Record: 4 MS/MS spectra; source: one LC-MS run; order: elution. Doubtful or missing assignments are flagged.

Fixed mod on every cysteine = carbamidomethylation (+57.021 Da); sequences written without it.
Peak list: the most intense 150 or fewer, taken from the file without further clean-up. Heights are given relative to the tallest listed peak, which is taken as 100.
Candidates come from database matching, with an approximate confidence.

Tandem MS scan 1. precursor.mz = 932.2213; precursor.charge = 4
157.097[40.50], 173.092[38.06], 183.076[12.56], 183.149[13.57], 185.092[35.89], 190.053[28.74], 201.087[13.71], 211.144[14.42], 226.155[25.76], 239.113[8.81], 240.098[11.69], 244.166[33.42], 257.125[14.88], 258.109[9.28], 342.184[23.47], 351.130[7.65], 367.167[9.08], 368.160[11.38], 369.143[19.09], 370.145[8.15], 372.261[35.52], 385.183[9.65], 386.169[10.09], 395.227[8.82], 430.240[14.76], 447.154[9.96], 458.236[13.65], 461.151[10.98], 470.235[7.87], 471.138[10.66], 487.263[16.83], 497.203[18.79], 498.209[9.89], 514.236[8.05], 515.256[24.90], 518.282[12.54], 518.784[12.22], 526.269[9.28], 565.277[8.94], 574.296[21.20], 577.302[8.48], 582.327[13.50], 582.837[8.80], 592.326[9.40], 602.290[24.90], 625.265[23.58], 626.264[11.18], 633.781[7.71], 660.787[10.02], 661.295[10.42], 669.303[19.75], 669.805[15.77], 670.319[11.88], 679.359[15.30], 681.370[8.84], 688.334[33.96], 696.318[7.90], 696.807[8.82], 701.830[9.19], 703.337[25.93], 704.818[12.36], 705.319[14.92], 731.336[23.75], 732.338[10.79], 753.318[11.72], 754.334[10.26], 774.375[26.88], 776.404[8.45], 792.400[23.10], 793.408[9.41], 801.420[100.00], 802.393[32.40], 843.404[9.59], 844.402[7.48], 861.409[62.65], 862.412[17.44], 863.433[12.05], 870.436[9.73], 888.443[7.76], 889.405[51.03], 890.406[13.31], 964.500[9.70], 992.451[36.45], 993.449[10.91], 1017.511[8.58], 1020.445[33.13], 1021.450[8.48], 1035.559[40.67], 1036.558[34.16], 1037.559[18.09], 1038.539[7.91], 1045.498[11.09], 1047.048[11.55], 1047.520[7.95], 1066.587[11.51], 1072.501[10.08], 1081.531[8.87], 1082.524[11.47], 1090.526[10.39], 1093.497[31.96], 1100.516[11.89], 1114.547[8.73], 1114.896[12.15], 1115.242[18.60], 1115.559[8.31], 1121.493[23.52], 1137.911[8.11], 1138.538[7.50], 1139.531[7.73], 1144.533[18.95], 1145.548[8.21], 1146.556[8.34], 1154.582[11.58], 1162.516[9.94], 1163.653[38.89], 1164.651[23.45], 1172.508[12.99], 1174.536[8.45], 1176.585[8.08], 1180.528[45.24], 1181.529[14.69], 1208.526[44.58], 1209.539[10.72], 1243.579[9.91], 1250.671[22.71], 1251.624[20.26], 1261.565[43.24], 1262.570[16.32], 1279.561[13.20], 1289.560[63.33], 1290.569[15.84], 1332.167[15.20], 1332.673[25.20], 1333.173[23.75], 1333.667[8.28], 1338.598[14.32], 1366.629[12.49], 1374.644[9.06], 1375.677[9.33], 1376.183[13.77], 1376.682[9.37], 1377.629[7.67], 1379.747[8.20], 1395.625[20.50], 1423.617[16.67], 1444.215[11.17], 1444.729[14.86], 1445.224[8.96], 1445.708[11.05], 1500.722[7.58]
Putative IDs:
1. EAPSPLMIHSPQMSQFQSLTHQSPPQQNVQPKK 0.90
Modifications: none
Calculated mass: 3724.8454 Da
Error: +2.9 ppm
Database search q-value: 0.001
Source protein: Bromodomain-containing protein 4 (BRD4, O60885)
Location: 1061-1093
Species: Homo sapiens
Stretches of unproven order: E1-A2, P3-S4, P5-I8, P11-H21, P25-Q30, P31-K33
Fragment annotation: 1163.653 -> y10 | 173.092 -> a2 | 372.261 -> y3 | 1332.673 -> y23^2 13C | 1333.173 -> y23^2 13C2 | 1164.651 -> y10 13C | 1250.671 -> y11 | 1332.167 -> y23^2 | 1444.729 -> y25^2 13C | 1376.183 -> y24^2 13C | 201.087 -> b2 | 582.327 -> y10^2 | 183.076 -> b2-18 | 1066.587 -> y9 | 1444.215 -> y25^2 | 1045.498 -> b10-18 | 964.500 -> y17-17^2 | 1376.682 -> y24^2 13C2 | 1375.677 -> y24^2 | 701.830 -> b13-17^2 | 367.167 -> b4-18 | 1445.224 -> y25^2 13C2 | 681.370 -> y12-17^2 | 1114.547 -> y29^3 | 577.302 -> b6-18 | 1174.536 -> b21^2 | 1333.667 -> y23^2 13C3 | 888.443 -> y23^3

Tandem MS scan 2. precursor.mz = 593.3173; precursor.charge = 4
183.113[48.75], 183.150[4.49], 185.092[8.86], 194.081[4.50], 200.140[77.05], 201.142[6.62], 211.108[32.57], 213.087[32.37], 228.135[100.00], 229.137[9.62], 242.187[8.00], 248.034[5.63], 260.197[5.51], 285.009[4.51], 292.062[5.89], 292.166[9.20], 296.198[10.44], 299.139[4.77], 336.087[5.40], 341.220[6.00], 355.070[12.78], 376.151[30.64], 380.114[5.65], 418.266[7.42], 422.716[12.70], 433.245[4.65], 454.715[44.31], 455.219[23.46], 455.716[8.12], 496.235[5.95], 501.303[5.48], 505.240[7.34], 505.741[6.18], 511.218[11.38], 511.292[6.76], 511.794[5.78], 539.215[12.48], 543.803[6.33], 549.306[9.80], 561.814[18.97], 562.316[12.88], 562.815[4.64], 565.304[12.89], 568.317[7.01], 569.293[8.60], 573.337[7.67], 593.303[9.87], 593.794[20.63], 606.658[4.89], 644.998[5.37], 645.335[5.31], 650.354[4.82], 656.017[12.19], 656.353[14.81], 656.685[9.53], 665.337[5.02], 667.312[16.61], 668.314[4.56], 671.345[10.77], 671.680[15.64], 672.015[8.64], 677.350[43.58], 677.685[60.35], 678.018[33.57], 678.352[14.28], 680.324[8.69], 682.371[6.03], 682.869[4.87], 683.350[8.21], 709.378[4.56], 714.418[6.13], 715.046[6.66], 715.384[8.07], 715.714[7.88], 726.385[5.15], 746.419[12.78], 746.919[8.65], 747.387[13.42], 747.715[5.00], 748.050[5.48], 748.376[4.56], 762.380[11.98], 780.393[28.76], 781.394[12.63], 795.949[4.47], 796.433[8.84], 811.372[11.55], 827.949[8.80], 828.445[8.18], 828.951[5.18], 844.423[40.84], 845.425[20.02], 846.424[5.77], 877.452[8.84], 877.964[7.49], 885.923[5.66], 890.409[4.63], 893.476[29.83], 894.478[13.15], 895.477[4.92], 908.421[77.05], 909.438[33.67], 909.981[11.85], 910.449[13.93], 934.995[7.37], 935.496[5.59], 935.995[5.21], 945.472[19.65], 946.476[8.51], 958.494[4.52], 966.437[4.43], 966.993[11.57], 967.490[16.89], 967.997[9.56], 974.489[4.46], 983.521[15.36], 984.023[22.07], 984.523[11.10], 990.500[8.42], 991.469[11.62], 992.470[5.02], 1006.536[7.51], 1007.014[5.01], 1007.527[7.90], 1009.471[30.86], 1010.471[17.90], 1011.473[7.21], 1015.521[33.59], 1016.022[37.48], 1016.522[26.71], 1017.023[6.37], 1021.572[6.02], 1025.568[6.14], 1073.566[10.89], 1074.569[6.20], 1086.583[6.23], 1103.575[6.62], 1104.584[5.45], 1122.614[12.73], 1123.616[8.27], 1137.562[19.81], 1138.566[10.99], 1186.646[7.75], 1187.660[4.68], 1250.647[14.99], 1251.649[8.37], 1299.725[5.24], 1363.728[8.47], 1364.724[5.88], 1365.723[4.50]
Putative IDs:
1. LNLPDYYKIIKTPMDM(ox)GTIK 0.70
2. LNLPDYYKIIKTPM(ox)DMGTIK 0.25
The doubt is over which residue is modified.
Source protein: Bromodomain-containing protein 4 (BRD4, O60885)
Location: 92-111
Species: Homo sapiens
Fragment annotation under the best match: 228.135 -> b2 | 200.140 -> a2 | 908.421 -> y8 | 677.685 -> y17^3 13C | 454.715 -> y8^2 | 677.350 -> y17^3 | 844.423 -> y8-64 | 1016.022 -> y17^2 13C | 1015.521 -> y17^2 | 678.018 -> y17^3 13C2 | 211.108 -> b2-17 | 213.087 -> internal PD | 1009.471 -> y9 | 376.151 -> internal PDY | 780.393 -> internal PDYYKI | 1016.522 -> y17^2 13C2 | 455.219 -> y8^2 13C | 984.023 -> y17-64^2 13C | 845.425 -> y8-64 13C | 1137.562 -> y10 | 945.472 -> y9-64 | 1010.471 -> y9 13C | 967.490 -> y16^2 13C | 667.312 -> internal PDYYK | 983.521 -> y17-64^2 | 1250.647 -> y11 | 678.352 -> y17^3 13C3 | 565.304 -> y5 | 746.419 -> y13^2 | 422.716 -> y8-64^2 | 781.394 -> internal PDYYKI 13C | 539.215 -> internal PDYY | 991.469 -> y9-18 | 966.993 -> y16^2 | 811.372 -> y7 | 984.523 -> y17-64^2 13C2 | 1138.566 -> y10 13C | 1073.566 -> y10-64 | 229.137 -> b2 13C | 967.997 -> y16^2 13C2 | 292.166 -> internal YK | 185.092 -> internal PD-28 | 827.949 -> y14^2 | 680.324 -> y6 | 746.919 -> y13^2 13C | 569.293 -> y10^2 | 946.476 -> y9-64 13C | 1363.728 -> y12 | 990.500 -> b8-17 | 1251.649 -> y11 13C | 828.445 -> y14^2 13C | 455.716 -> y8^2 13C2 | 715.384 -> y18^3 13C | 242.187 -> y2-18 | 1007.527 -> b8 | 715.714 -> y18^3 13C2 | 1186.646 -> y11-64 | 418.266 -> y4 | 934.995 -> y16-64^2 | 505.240 -> y9^2 | 1011.473 -> y9 13C2 | 568.317 -> internal YYKI | 715.046 -> y18^3 | 201.142 -> a2 13C | 1103.575 -> b9-17 | 1017.023 -> y17^2 13C3 | 1074.569 -> y10-64 13C | 505.741 -> y9^2 13C | 714.418 -> y13-64^2 | 682.371 -> y12^2 | 341.220 -> b3 | 496.235 -> y9-18^2 | 1364.724 -> y12 13C | 846.424 -> y8-64 13C2 | 935.496 -> y16-64^2 13C | 260.197 -> y2 | 501.303 -> y5-64 | 1104.584 -> b9-17 13C | 644.998 -> y16^3 | 645.335 -> y16^3 13C | 935.995 -> y16-64^2 13C2 | 828.951 -> y14^2 13C2 | 992.470 -> y9-18 13C | 1007.014 -> y17-17^2 | 606.658 -> y15^3 | 682.869 -> y12^2 13C | 1187.660 -> y11-64 13C | 890.409 -> y8-18 | 668.314 -> internal PDYYK 13C | 958.494 -> y16-17^2 | 1365.723 -> y12 13C2 | 795.949 -> y14-64^2

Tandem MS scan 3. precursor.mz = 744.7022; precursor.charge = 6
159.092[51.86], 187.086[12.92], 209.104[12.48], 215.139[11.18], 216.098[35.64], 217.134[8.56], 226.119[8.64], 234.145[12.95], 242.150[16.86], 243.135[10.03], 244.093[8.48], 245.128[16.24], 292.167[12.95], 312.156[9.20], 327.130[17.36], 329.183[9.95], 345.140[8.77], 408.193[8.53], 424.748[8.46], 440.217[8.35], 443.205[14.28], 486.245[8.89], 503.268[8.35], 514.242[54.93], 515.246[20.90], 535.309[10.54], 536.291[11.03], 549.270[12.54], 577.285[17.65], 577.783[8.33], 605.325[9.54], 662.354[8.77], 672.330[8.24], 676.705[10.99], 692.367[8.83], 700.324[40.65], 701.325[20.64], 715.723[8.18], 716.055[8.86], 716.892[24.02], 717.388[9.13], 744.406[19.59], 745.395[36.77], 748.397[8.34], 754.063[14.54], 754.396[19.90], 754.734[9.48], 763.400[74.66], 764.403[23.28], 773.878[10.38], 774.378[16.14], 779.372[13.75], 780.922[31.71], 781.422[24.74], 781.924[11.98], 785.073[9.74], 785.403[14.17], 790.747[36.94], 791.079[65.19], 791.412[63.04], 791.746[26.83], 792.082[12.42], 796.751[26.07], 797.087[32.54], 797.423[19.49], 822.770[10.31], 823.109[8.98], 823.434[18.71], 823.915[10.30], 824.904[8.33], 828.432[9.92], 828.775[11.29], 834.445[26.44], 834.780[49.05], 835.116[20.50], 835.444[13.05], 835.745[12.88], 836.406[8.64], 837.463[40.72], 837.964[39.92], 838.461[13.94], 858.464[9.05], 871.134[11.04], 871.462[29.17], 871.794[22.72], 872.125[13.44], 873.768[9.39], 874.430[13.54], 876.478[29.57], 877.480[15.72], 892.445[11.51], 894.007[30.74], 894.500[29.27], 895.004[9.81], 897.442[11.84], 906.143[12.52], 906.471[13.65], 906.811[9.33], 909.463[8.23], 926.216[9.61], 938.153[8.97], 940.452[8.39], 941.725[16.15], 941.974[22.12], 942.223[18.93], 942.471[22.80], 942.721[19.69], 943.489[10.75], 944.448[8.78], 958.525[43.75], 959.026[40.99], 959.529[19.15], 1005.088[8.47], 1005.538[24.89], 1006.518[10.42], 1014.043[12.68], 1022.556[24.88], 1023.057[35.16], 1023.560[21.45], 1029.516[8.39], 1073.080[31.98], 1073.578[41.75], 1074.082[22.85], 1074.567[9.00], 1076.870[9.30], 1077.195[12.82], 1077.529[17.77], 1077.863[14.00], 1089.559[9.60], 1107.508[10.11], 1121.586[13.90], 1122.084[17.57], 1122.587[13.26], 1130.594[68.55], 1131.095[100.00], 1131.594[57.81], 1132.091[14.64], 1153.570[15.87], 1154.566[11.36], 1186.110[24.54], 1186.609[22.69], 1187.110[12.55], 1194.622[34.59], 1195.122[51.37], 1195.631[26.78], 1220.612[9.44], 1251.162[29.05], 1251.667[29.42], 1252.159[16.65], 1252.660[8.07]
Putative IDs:
1. HAAYAWPFYKPVDVEALGLHDYCDIIKHPM(ox)DMSTIKSK 0.60
2. HAAYAWPFYKPVDVEALGLHDYCDIIKHPMDM(ox)STIKSK 0.30
The doubt is over which residue is modified.
Source protein: Bromodomain-containing protein 4 (BRD4, O60885)
Location: 369-406
Species: Homo sapiens
Fragment annotation under the best match: 514.242 -> b5 | 159.092 -> W immonium | 700.324 -> b6 | 871.462 -> y15-18^2 | 515.246 -> b5 13C | 701.325 -> b6 13C | 1077.529 -> y28^3 13C2 | 577.285 -> y10^2 | 242.150 -> internal ALG | 774.378 -> b13^2 13C | 1153.570 -> y10 | 443.205 -> b4 | 1077.863 -> y28^3 13C3 | 779.372 -> b7-18 | 234.145 -> y2 | 835.745 -> y21^3 | 1077.195 -> y28^3 13C | 549.270 -> b14^3 | 209.104 -> b2 | 892.445 -> y8-17 | 1154.566 -> y10 13C | 536.291 -> internal PFYK | 773.878 -> b13^2 | 1107.508 -> b9 | 1089.559 -> y10-64 | 1076.870 -> y28^3 | 312.156 -> internal PVD | 486.245 -> a5 | 944.448 -> b8 | 408.193 -> internal PFY | 940.452 -> b24^3 | 577.783 -> y10^2 13C | 672.330 -> a6 | 909.463 -> y8

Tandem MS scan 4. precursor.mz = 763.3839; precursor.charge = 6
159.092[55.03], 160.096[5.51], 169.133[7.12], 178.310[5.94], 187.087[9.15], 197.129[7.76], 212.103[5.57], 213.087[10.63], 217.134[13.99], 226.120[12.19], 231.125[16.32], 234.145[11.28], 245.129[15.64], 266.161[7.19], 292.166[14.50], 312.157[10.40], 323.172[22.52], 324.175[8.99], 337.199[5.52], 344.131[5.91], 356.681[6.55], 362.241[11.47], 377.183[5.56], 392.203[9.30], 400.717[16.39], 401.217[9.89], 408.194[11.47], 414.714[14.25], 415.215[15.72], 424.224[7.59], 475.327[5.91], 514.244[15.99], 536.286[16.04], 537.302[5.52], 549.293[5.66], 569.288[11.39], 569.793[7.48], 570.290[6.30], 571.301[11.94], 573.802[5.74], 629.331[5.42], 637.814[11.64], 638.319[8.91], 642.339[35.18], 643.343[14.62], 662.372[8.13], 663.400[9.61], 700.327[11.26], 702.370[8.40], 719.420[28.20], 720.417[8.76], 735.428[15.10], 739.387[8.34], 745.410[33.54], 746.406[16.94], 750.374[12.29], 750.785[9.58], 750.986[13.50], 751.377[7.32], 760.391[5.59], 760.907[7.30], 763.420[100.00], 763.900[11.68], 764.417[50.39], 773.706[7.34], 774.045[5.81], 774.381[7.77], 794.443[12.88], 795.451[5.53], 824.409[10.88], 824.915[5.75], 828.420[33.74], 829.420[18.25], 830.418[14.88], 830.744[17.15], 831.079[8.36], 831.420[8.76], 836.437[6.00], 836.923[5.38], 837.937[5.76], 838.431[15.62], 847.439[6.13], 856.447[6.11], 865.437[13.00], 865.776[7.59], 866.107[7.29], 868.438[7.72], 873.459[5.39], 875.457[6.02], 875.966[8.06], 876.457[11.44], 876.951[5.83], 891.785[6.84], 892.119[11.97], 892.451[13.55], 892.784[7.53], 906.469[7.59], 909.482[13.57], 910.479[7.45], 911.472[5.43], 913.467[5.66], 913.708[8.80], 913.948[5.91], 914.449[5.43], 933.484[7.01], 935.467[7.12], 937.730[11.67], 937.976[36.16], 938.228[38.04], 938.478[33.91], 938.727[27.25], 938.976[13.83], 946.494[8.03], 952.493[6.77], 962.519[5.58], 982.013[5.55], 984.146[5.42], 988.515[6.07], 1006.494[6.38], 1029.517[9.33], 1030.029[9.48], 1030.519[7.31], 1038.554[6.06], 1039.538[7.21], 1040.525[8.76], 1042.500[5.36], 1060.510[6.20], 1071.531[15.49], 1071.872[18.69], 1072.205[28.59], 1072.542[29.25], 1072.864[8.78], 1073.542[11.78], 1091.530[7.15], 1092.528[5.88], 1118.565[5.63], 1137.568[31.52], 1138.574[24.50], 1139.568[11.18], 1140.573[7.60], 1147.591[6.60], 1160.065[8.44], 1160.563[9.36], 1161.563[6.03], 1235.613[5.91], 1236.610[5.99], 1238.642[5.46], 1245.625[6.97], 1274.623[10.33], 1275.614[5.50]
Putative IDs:
1. KHAAYAWPFYKPVDVEALGLHDYCDIIKHPMDMSTIKSK 0.99
Modifications: only the fixed ones
Calculated mass: 4574.2589 Da
Error: +0.2 ppm
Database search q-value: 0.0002
Source protein: Bromodomain-containing protein 4 (BRD4, O60885)
Location: 368-406
Species: Homo sapiens
Stretches of unproven order: K1-H2, A4-Y5, P8-Y10, P12-D14, V15-E16, A17-L20, D22-Y23, C24-K28, S34-T35, S38-K39
Fragment annotation: 159.092 -> W immonium | 642.339 -> b6 | 828.420 -> b7 | 1137.568 -> y10 | 1072.542 -> y28^3 13C3 | 1072.205 -> y28^3 13C2 | 1138.574 -> y10 13C | 1071.872 -> y28^3 13C | 829.420 -> b7 13C | 536.286 -> internal PFYK | 1071.531 -> y28^3 | 830.418 -> b7 13C2 | 643.343 -> b6 13C | 414.714 -> b7^2 | 909.482 -> y8 | 892.451 -> y23^3 13C2 | 794.443 -> y7 | 892.119 -> y23^3 13C | 571.301 -> b5 | 637.814 -> y11^2 | 362.241 -> y3 | 408.194 -> internal PFY | 569.288 -> y10^2 | 234.145 -> y2 | 1139.568 -> y10 13C2 | 312.157 -> internal PVD | 1274.623 -> y11 | 663.400 -> y6 | 1160.563 -> y19^2 13C | 638.319 -> y11^2 13C | 831.420 -> b7 13C3 | 1040.525 -> y9 | 1160.065 -> y19^2 | 774.381 -> y19^3 13C2 | 1140.573 -> y10 13C3 | 892.784 -> y23^3 13C3 | 569.793 -> y10^2 13C | 910.479 -> y8 13C | 773.706 -> y19^3 | 266.161 -> b2 | 1091.530 -> y18^2 | 891.785 -> y23^3 | 952.493 -> y16^2 | 570.290 -> y10^2 13C2 | 1236.610 -> y21-17^2 | 1235.613 -> b10 | 344.131 -> internal PMD | 475.327 -> y4 | 774.045 -> y19^3 13C | 837.937 -> b14^2 | 760.391 -> prec-18^6 | 377.183 -> internal AAYA | 795.451 -> y7 13C | 337.199 -> b3 | 160.096 -> W immonium 13C

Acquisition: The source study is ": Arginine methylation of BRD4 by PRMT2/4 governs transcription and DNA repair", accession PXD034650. Derived from Homo sapiens. The study asks how PRMT2/4-mediated arginine methylation regulates BRD4 in transcription and DNA repair. Myc-BRD4 expressed in HEK293T cells was immunoprecipitated, gel-separated and digested to map arginine methylation sites by LC-MS/MS. Sample conditions: strain: HEK293T; material: Myc-BRD4 immunoprecipitate gel band; genotype: overexpression of Myc-BRD4. Proteolysis was carried out with trypsin. Setup: Orbitrap Fusion Lumos, HCD.